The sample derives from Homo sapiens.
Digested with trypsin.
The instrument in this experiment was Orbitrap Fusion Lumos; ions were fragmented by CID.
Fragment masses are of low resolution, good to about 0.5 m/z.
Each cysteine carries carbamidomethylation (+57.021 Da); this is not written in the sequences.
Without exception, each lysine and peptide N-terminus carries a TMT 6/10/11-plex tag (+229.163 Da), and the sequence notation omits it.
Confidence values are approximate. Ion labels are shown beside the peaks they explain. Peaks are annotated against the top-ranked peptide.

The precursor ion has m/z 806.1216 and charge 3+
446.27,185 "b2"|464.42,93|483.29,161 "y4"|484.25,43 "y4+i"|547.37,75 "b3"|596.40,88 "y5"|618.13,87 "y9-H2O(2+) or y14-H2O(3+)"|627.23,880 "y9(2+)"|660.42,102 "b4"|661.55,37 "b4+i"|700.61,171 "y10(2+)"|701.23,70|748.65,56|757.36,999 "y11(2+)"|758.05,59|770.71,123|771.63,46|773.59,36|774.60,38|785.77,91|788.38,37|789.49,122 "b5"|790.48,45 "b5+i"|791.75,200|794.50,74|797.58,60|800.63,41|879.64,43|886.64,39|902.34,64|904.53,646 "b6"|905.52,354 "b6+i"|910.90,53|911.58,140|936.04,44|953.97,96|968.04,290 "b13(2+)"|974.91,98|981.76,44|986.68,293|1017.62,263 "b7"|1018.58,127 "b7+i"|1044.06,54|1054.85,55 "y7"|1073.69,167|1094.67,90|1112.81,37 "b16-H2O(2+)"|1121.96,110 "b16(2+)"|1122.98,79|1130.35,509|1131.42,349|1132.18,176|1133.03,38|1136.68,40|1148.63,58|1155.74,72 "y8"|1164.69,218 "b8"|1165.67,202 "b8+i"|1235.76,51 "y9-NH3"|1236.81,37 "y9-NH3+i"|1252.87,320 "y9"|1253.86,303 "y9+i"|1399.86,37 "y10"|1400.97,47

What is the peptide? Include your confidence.
* TDTLEDLFPTTKIPNPR	near certain

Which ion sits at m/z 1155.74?
The ion y8 accounts for m/z 1155.74: the last 8 residues (TTKIPNPR), charge 1+.

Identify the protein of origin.
X-ray repair cross-complementing protein 5 (XRCC5, P13010), residues 470 to 486.

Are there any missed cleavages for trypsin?
1 in total, after K12.

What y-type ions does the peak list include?
y4, y5, y7, y8, y9, y10 and y11.